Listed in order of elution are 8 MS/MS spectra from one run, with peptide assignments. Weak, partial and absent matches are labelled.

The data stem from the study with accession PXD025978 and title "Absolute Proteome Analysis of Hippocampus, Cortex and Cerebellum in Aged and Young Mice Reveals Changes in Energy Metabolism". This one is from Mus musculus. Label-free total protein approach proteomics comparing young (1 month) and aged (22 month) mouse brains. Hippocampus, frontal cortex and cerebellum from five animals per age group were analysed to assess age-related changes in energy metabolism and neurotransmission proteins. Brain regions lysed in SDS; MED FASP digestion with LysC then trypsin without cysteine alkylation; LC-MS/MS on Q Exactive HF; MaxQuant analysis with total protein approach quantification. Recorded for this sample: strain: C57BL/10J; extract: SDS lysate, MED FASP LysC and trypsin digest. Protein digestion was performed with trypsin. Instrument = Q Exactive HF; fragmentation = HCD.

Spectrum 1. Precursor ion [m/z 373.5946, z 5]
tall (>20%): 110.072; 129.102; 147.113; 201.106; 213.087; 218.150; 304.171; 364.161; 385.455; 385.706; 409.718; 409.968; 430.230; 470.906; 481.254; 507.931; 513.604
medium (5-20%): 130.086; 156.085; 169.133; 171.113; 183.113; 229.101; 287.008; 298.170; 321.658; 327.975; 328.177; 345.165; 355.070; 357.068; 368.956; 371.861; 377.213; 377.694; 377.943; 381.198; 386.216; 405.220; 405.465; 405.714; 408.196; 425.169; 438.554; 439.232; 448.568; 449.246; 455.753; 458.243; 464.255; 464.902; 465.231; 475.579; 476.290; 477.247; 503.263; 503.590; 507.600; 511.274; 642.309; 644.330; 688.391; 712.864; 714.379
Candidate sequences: unidentified

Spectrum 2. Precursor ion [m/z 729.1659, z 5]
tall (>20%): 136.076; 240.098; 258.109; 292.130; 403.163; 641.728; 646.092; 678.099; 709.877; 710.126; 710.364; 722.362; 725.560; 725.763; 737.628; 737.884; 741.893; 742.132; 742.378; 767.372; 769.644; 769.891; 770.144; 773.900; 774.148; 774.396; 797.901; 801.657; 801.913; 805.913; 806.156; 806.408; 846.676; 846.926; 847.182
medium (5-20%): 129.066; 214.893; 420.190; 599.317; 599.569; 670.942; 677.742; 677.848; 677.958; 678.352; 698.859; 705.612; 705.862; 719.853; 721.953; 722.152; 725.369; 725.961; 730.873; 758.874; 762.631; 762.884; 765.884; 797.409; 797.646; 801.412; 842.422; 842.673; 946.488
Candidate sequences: unknown

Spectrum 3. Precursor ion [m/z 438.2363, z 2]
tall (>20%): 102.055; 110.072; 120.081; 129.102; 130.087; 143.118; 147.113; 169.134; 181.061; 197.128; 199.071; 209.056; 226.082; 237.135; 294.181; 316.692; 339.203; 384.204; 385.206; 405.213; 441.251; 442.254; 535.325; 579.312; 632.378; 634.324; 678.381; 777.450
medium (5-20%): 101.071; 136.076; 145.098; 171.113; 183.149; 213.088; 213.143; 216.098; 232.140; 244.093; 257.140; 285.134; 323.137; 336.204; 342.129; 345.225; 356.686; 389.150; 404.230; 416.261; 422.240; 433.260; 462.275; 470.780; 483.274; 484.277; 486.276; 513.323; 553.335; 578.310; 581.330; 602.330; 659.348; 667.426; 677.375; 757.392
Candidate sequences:
  ENPLQFK (confidence 90%)
Residues the ladder does not order: E1-N2
Identified fragments:
mz,ion
101.071,imm. Q
102.055,a1+
120.081,imm. F
129.102,y1-H2O+
130.087,y1-NH3+
147.113,y1+
216.098,a2+
226.082,b2-H2O+
244.093,b2+
294.181,y2+
316.692,y5++
323.137,b3-H2O+
339.203,internal PLQ
404.230,y3-H2O+
405.213,y3-NH3+
422.240,y3+
535.325,y4+
632.378,y5+
Probably mixed in: VNPDEVGGEALGR/3 at m/z 438.22, with y2+ 232.140, y3+ 345.225, y4+ 416.261, y6+ 602.330, y7+ 659.348

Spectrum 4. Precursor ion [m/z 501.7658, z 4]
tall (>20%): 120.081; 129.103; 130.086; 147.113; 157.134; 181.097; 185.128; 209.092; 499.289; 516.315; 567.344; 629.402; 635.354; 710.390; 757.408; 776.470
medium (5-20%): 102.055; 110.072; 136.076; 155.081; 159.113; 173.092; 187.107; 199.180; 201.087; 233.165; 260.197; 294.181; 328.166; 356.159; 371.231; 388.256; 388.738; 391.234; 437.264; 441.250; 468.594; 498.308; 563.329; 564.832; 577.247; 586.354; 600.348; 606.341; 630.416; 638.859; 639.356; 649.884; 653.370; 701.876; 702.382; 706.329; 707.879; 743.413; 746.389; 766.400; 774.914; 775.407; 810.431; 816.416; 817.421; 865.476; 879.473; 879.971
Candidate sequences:
  AIEAAENGDFSEVRRVLK (confidence 90%)
Residues the ladder does not order: A1-I2, E3-A4, G8-D9, F10-V16
Identified fragments:
mz,ion
102.055,imm. E
120.081,imm. F
129.103,y1-H2O+
130.086,y1-NH3+
147.113,y1+
157.134,a2+
185.128,b2+
260.197,y2+
567.344,y9++
653.370,y11++
701.876,y12-NH3++
702.382,y12-NH3++ isotope
710.390,y12++
766.400,y13-NH3++
774.914,y13++
810.431,y14++

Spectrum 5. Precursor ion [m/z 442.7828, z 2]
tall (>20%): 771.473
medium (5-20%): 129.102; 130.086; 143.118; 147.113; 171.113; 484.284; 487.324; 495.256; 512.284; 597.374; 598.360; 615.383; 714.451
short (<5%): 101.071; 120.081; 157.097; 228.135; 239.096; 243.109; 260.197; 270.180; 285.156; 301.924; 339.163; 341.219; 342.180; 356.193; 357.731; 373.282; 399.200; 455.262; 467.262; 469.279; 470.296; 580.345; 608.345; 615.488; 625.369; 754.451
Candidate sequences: unknown

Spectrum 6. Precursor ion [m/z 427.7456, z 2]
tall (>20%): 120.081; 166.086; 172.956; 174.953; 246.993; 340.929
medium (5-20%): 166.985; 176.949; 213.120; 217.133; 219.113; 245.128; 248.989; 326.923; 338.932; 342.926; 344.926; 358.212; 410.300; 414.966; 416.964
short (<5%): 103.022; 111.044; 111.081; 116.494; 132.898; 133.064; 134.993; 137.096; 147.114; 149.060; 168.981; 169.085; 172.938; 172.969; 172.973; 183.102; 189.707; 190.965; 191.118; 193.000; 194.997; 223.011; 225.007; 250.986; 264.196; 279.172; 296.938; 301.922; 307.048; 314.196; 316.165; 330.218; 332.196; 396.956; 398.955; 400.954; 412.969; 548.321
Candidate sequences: no confident match

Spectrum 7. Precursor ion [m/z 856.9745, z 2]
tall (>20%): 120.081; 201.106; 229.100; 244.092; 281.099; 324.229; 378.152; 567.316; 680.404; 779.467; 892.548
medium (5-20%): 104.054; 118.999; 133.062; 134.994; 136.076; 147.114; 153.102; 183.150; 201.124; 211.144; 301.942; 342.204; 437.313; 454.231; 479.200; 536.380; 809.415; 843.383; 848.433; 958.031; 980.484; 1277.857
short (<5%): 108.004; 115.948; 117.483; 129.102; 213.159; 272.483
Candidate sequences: unidentified

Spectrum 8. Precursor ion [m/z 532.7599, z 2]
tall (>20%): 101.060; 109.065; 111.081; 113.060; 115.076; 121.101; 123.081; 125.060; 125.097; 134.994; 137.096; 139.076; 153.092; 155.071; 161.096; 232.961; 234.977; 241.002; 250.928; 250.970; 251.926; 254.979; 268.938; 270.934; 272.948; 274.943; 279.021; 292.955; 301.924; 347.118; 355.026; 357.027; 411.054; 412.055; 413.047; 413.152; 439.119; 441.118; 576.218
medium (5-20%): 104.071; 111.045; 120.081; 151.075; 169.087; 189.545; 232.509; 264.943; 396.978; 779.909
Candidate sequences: no confident match